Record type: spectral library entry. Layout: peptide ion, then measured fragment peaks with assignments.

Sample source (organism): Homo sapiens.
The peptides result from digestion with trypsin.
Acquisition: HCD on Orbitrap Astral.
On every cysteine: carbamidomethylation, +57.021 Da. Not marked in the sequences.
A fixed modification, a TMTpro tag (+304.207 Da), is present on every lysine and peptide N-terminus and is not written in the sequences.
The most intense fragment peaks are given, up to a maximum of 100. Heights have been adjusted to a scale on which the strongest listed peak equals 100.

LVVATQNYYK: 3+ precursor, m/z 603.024
110.070; 72.0
120.080; 18.1
136.075; 33.1 (immonium Y)
155.080; 11.5
172.107; 10.0
175.119; 22.6
179.170; 11.0
207.642; 18.0
210.154; 9.5
226.083; 11.3
230.060; 9.6
230.114; 26.6
230.168; 18.9
233.184; 16.3
243.111; 13.6
285.156; 15.6
287.659; 21.9
305.217; 40.2 (whole tag)
308.719; 23.3
314.184; 11.2
328.166; 14.7
336.168; 22.9
342.183; 13.2
355.141; 11.1
360.227; 11.5
364.253; 9.3
367.678; 19.9
371.767; 16.4
376.253; 17.8
381.671; 21.1
382.168; 22.3
383.664; 16.8
385.213; 10.7
386.263; 25.3
388.287; 9.1
394.269; 26.9
414.275; 10.2
415.232; 9.8
418.300; 48.9 (b1)
430.197; 9.4
433.273; 10.3
436.703; 14.1
442.271; 23.8
443.749; 26.2
445.176; 15.6
449.785; 36.8
451.321; 100.0 (y1)
486.775; 10.0
488.365; 15.0
489.370; 23.8 (a2)
491.775; 11.3
498.799; 11.2
507.299; 19.8
516.368; 13.4
517.368; 69.8 (b2)
525.857; 27.8
526.247; 11.9
537.154; 9.1
570.833; 10.9
614.389; 50.3 (y2)
616.441; 62.5 (b3)
622.718; 23.2
638.152; 9.3
654.703; 30.9
664.875; 17.8
666.379; 18.2
673.305; 14.2
677.392; 11.9
687.470; 38.8 (b4)
694.447; 12.4
718.389; 31.7
722.946; 12.7
734.343; 14.4
744.499; 11.3
748.435; 10.0
759.458; 19.5
777.448; 13.2 (y3)
784.364; 15.2
794.397; 22.7
799.515; 9.8
817.524; 13.1
823.971; 13.7
843.940; 15.8
854.846; 20.5
881.018; 11.4
910.492; 16.9
910.549; 11.0
916.171; 16.3
944.477; 9.4
947.611; 13.3
949.473; 11.0
955.307; 18.2
1044.608; 19.0
1048.619; 24.7
1049.615; 25.9
1072.585; 15.3
1212.474; 19.2
1278.793; 10.2
1431.782; 10.5
1591.875; 9.7
Posterior probability: 99%

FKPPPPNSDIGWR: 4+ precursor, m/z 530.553
110.071; 11.2
120.080; 3.3 (immonium F)
157.061; 1.5
158.093; 1.7 (y1-NH3)
159.093; 1.4 (immonium W)
175.071; 1.7
175.119; 8.2 (y1)
195.112; 2.0 (internal PP)
230.170; 2.4
244.110; 1.8
273.131; 1.6
295.532; 6.1
305.214; 10.3 (whole tag)
309.156; 1.6 (internal PPN)
323.224; 5.7
328.222; 1.3
344.140; 1.3
344.171; 2.4 (y2-NH3)
349.718; 2.3
388.287; 3.8
392.251; 1.3
401.194; 1.3 (y3-NH3)
414.161; 1.5 (internal PNSD)
418.218; 6.7 (y3)
428.802; 12.1
434.793; 2.8
441.791; 1.5
442.296; 12.2
442.690; 1.8
442.795; 100.0 (b2(2+))
451.319; 3.6
452.280; 4.8 (b1)
459.287; 14.1
467.943; 1.7
468.284; 1.7
481.979; 1.2
491.317; 4.4 (b3(2+))
519.300; 1.6
520.061; 3.1
521.359; 1.8
522.355; 1.6
524.932; 1.3
525.628; 1.4
526.059; 1.5
526.309; 1.9
526.489; 1.9
528.307; 1.2
534.967; 1.8
542.972; 1.2
543.286; 4.5
544.313; 1.3
553.609; 1.6
554.342; 1.4
557.869; 1.6
565.647; 1.4
569.786; 1.2 (y10(2+))
574.978; 3.8
582.313; 1.5
592.332; 1.3
594.773; 1.5
596.386; 1.7
601.503; 1.3
608.312; 2.6
618.818; 2.0
626.853; 1.2
628.379; 2.8
628.815; 1.2
640.840; 1.3
649.326; 1.2
650.372; 1.4
654.353; 1.2
656.635; 1.7
659.340; 2.6
663.364; 1.5
671.710; 1.3
679.371; 1.9
685.425; 2.2
695.303; 1.2
696.384; 4.3
698.868; 1.6
705.318; 2.0
706.839; 1.6
721.704; 1.3
729.319; 1.3
729.464; 1.7
733.359; 5.5 (y6)
761.401; 3.5
771.974; 2.0
786.438; 2.4 (b9-NH3(2+))
794.464; 2.3
798.404; 1.4
819.518; 2.6
832.930; 1.4
841.939; 1.5
847.401; 4.1 (y7)
885.414; 1.3
927.429; 3.0 (y8-NH3)
944.454; 16.4 (y8)
1041.504; 1.3 (y9)
1042.511; 2.1
Posterior probability: 99%